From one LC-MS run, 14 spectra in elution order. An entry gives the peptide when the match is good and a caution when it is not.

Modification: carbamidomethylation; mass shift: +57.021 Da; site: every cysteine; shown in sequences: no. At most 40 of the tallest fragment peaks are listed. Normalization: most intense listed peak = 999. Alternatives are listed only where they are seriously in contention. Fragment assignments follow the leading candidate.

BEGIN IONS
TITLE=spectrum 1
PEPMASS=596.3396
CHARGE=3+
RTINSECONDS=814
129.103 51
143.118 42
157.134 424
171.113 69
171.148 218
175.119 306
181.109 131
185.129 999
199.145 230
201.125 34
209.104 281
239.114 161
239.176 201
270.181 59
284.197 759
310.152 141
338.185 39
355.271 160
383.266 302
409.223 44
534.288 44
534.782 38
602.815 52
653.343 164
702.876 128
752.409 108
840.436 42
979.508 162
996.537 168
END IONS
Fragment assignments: [(175.12, "y1"), (996.54, "y10"), (534.29, "y11^2"), (602.82, "y12^2"), (653.34, "y13^2"), (702.88, "y14^2"), (752.41, "y15^2"), (185.13, "b2"), (284.20, "b3"), (383.27, "b4"), (979.51, "y10-NH3"), (157.13, "a2"), (355.27, "a4"), (143.12, "int AV-CO"), (171.11, "int AV"), (171.15, "int VV-CO"), (181.11, "int HA-CO"), (199.15, "int VV"), (201.13, "int VT"), (209.10, "int HA"), (239.11, "int TH"), (270.18, "int AVV"), (310.15, "int THA"), (338.19, "int VTH"), (409.22, "int VTHA")]
Matches: {"LAVVVTHAPAGAANPSRR": "90%"}
Formula: C77H131N27O22 | Backbone bonds with an ion: 8 of 17

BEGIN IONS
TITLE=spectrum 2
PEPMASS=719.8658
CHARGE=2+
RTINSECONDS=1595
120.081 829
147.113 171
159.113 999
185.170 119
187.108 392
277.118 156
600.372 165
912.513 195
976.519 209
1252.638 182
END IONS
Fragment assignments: [(147.11, "y1"), (600.37, "y5"), (976.52, "y9"), (187.11, "b2"), (912.51, "y9-CH4SO"), (159.11, "a2"), (277.12, "int FE"), (120.08, "immonium F")]
Matches: {"SVFESAAM(ox)PDKLK": "90%"}
Formula: C63H103N15O21S | Backbone bonds with an ion: 4 of 12

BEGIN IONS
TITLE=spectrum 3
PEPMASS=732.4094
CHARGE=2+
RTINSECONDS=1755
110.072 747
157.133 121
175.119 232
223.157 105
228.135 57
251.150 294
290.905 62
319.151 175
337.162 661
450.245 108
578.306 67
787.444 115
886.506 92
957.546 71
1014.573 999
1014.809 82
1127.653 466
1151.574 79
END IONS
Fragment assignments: [(175.12, "y1"), (787.44, "y7"), (886.51, "y8"), (957.55, "y9"), (1014.57, "y10"), (1127.65, "y11"), (337.16, "b3"), (450.25, "b4"), (578.31, "b6"), (319.15, "b3-H2O"), (223.16, "int HL-CO"), (228.14, "int IN"), (251.15, "int HL"), (110.07, "immonium H")]
Matches: {"AQHLGAVNSINLAR": "90%"}
Formula: C62H106N22O19 | Backbone bonds with an ion: 6 of 13

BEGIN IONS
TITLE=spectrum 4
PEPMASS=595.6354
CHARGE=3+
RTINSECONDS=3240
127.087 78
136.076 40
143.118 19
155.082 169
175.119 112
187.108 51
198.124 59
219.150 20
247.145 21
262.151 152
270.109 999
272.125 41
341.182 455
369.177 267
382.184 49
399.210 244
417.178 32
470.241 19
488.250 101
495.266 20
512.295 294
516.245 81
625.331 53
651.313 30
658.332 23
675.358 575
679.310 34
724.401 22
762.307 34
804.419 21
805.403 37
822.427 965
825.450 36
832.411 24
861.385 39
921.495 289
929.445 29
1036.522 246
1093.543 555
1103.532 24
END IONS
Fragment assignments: [(175.12, "y1"), (625.33, "y5"), (724.40, "y6"), (825.45, "y7"), (512.30, "y9^2"), (861.39, "b7"), (136.08, "immonium Y")]
Matches: {"NFNRDDVVTVSLSYR": "90%"}
Formula: C77H121N23O26 | Backbone bonds with an ion: 6 of 14

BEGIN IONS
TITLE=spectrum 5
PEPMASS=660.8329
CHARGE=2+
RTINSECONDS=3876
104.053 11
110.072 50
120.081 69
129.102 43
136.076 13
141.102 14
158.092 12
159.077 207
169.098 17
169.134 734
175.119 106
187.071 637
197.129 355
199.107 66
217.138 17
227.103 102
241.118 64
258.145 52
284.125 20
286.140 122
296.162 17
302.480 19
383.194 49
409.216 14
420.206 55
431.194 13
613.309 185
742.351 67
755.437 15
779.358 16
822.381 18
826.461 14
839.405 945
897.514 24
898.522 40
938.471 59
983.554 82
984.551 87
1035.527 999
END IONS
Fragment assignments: [(175.12, "y1"), (409.22, "y3"), (613.31, "y5"), (742.35, "y6"), (839.41, "y7"), (420.21, "y7^2"), (938.47, "y8"), (1035.53, "y9"), (187.07, "b2"), (286.14, "b3"), (383.19, "b4"), (158.09, "y1-NH3"), (822.38, "y7-NH3"), (159.08, "a2"), (258.15, "a3"), (169.13, "int VP-CO"), (197.13, "int VP"), (199.11, "int PE-CO"), (227.10, "int PE"), (284.13, "int PEG"), (431.19, "int PEGF"), (120.08, "immonium F"), (136.08, "immonium Y")]
Matches: {"DAVPVPEGFAYR": "99%"}
Formula: C61H89N15O18 | Backbone bonds with an ion: 8 of 11

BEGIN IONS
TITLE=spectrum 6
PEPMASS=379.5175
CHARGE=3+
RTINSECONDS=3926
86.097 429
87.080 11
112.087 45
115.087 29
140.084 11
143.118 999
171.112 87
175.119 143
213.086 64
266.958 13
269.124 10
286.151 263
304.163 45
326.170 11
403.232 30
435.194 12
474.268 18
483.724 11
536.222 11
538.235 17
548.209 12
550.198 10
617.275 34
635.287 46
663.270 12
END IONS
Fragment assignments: [(175.12, "y1"), (304.16, "y2"), (286.15, "b2"), (269.12, "b2-NH3"), (86.10, "immonium L/I"), (112.09, "immonium R-NH3")]
Matches: {"REDLGDFER": "90%"}
Formula: C47H73N15O18 | Backbone bonds with an ion: 3 of 8 | Protein match: CN hydrolase domain-containing protein (MTE01_28570, A0A4Y3QP46)

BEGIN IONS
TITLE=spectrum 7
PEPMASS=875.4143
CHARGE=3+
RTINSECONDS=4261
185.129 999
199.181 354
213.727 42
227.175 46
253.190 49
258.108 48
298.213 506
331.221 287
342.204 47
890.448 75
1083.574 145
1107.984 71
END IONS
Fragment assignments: [(331.22, "y2"), (890.45, "y8"), (185.13, "b2"), (298.21, "b3"), (199.18, "int IL-CO"), (227.18, "int IL"), (342.20, "int LID")]
Matches: {"AILIDDGSTDETGAIFDNATSADRR": "60%"}

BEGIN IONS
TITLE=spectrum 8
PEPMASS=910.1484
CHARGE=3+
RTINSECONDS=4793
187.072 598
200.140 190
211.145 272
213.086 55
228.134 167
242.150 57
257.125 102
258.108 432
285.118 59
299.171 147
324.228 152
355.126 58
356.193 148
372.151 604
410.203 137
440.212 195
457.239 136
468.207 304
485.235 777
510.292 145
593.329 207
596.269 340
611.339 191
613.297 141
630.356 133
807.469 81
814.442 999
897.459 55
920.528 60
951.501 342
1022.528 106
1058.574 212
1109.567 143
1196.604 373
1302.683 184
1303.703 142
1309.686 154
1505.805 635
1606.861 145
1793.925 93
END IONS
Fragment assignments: [(630.36, "y6"), (814.44, "y8"), (951.50, "y9"), (1109.57, "y11"), (1196.60, "y12"), (1309.69, "y13"), (1505.81, "y15"), (1606.86, "y16"), (1058.57, "y21^2"), (187.07, "b2"), (258.11, "b3"), (372.15, "b4"), (485.24, "b5"), (613.30, "b6"), (355.13, "b4-NH3"), (468.21, "b5-NH3"), (596.27, "b6-NH3"), (457.24, "a5"), (200.14, "int NL-CO"), (211.15, "int PL"), (228.13, "int NL"), (242.15, "int LQ"), (257.13, "int AAN"), (299.17, "int ANL"), (324.23, "int PLL"), (356.19, "int NLQ"), (510.29, "int PLLGE"), (611.34, "int PLLGET")]
Matches: {"DAANLQPLLGETPVISSAHPSPLSASR": "99%"}
Formula: C118H194N34O40 | Backbone bonds with an ion: 13 of 26

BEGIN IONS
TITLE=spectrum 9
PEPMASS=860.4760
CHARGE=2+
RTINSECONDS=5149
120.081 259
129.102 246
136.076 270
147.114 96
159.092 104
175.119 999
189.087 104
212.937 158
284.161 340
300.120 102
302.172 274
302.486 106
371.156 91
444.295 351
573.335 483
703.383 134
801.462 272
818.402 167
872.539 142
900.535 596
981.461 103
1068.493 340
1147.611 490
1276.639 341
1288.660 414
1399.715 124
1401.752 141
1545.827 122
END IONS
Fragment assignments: [(175.12, "y1"), (444.30, "y4"), (573.34, "y5"), (189.09, "b2"), (302.17, "b3"), (1147.61, "b10"), (1545.83, "b14"), (1288.66, "y11-NH3"), (1401.75, "y12-NH3"), (284.16, "b3-H2O"), (120.08, "immonium F")]
Matches: {"STLLSNLFRDEVGLR": "90%"}
Formula: C75H126N22O24 | Backbone bonds with an ion: 5 of 14

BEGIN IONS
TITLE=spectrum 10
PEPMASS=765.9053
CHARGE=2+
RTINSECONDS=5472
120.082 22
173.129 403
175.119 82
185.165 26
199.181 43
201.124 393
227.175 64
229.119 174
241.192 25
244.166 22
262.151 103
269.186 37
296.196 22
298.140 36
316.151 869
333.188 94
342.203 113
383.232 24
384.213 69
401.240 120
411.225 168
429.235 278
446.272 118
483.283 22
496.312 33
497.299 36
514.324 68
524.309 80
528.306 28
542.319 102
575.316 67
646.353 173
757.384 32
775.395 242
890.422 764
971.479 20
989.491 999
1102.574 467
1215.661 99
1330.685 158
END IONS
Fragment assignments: [(175.12, "y1"), (262.15, "y2"), (333.19, "y3"), (446.27, "y4"), (575.32, "y5"), (646.35, "y6"), (775.40, "y7"), (890.42, "y8"), (989.49, "y9"), (1102.57, "y10"), (1215.66, "y11"), (1330.69, "y12"), (201.12, "b2"), (316.15, "b3"), (429.24, "b4"), (542.32, "b5"), (971.48, "y9-H2O"), (298.14, "b3-H2O"), (411.23, "b4-H2O"), (524.31, "b5-H2O"), (173.13, "a2"), (401.24, "a4"), (514.32, "a5"), (199.18, "int LL-CO"), (227.18, "int LL"), (229.12, "int LD"), (342.20, "int LDL")]
Matches: {"SLDLLVDEAELASR": "99%"}
Formula: C65H111N17O25 | Backbone bonds with an ion: 12 of 13 | Protein match: Dihydroxy-acid dehydratase (ilvD, A0ACD4B1S8)

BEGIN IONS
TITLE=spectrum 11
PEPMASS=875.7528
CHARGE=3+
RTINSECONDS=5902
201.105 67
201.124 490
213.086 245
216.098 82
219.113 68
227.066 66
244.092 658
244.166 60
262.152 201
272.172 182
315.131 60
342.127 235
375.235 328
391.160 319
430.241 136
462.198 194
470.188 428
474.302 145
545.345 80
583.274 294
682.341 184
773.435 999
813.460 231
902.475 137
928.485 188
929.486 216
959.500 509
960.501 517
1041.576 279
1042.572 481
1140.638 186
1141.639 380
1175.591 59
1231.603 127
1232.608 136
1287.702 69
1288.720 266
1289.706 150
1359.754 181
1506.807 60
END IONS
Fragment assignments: [(262.15, "y2"), (375.24, "y3"), (474.30, "y4"), (545.35, "y5"), (773.44, "y7"), (902.48, "y8"), (959.50, "y9"), (1231.60, "y12"), (201.12, "a2"), (315.13, "int QGE"), (960.50, "y9 isotope"), (1232.61, "y12 isotope")]
Matches: {"DLPDDKIVYM(ox)STGSQGEPMAVLSR": "85%", "DLPDDQIVYM(ox)STGSQGEPMAVLSR": "5%"}
More than one sequence is compatible with the scan.
Formula: C111H181N29O40S2 | Backbone bonds with an ion: 8 of 23 | Protein match: Ribonuclease J (rnj, A0A2T7WX70)
Probable co-eluting peptide: DQFAFVLDGNVISAPR, charge 2, m/z 874.95; its peaks: b2 244.09, y2 272.17, b3 391.16, y4 430.24, b4 462.20, y8 813.46, y9 928.49, y10 1041.58, y11 1140.64, y12 1287.70

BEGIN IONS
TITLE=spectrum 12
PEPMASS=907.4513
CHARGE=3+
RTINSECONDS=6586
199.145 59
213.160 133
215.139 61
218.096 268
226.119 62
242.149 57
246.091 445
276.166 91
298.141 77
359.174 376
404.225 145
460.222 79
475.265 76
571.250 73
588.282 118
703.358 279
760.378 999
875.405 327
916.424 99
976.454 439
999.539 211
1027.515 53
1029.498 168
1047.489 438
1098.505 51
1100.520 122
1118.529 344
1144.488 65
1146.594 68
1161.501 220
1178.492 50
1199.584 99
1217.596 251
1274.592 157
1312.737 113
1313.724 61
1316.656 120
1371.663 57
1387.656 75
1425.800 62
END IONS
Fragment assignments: [(276.17, "y2"), (404.23, "y3"), (475.27, "y4"), (703.36, "y6"), (760.38, "y7"), (875.41, "y8"), (976.45, "y9"), (1047.49, "y10"), (1118.53, "y11"), (1217.60, "y12"), (1316.66, "y13"), (246.09, "b2"), (359.17, "b3"), (460.22, "b4"), (588.28, "b6"), (1100.52, "y11-H2O"), (1199.58, "y12-H2O"), (571.25, "b6-NH3"), (218.10, "a2"), (199.15, "int VV"), (213.16, "int LV"), (215.14, "int IT"), (242.15, "int GAI")]
Matches: {"NMITGAAQM(ox)DGAILVVAATDGPMAQTR selected as M+1": "90%"}
Formula: C112H191N33O39S3 | Backbone bonds with an ion: 15 of 26

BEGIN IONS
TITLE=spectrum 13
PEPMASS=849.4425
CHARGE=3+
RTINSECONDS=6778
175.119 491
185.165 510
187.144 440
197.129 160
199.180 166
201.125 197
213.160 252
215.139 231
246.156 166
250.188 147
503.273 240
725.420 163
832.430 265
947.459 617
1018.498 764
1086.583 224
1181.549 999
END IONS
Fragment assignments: [(175.12, "y1"), (246.16, "y2"), (503.27, "y4"), (832.43, "y7"), (947.46, "y8"), (1018.50, "y9"), (1181.55, "y10"), (213.16, "b2"), (725.42, "b7"), (185.17, "a2"), (201.13, "int SL")]
Matches: {"VLLDQGVVSGIGNIYADESLWAAR": "90%"}
Formula: C114H180N30O36 | Backbone bonds with an ion: 9 of 23 | Protein match: Bifunctional DNA-formamidopyrimidine glycosylase/DNA-(Apurinic or apyrimidinic site) lyase (mutM, A0ACD4B1P3)

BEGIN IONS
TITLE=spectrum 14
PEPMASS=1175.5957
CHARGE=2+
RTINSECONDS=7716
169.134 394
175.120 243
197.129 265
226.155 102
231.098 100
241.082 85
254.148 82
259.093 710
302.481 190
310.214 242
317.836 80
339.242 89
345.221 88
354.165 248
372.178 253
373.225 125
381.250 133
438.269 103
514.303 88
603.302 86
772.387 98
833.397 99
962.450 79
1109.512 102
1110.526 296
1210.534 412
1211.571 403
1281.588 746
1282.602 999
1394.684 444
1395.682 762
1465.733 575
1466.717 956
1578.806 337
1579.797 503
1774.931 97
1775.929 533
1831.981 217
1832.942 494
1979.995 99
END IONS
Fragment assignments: [(175.12, "y1"), (345.22, "y3"), (603.30, "y5"), (833.40, "y7"), (962.45, "y8"), (1109.51, "y9"), (1281.59, "y11"), (1394.68, "y12"), (1465.73, "y13"), (1578.81, "y14"), (1774.93, "y16"), (259.09, "b2"), (372.18, "b3"), (772.39, "b7"), (241.08, "b2-H2O"), (354.17, "b3-H2O"), (231.10, "a2"), (254.15, "int GPV"), (310.21, "int PVL"), (381.25, "int PVLA"), (1282.60, "y11 isotope"), (1579.80, "y14 isotope")]
Matches: {"EEIFGPVLAIATFETEEEAVR": "99%"}
Formula: C106H164N24O36 | Backbone bonds with an ion: 13 of 20 | Protein match: NAD-dependent succinate-semialdehyde dehydrogenase (NMQ05_14295, A0ACD4B3R4)

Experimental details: Sample: Microbacterium sp. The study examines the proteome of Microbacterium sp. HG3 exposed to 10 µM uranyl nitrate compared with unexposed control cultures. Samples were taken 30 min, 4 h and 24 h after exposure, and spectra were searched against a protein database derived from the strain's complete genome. The sample: strain: HG3. Enzymatic digestion was performed using trypsin. Tandem mass spectra were obtained on Q Exactive HF.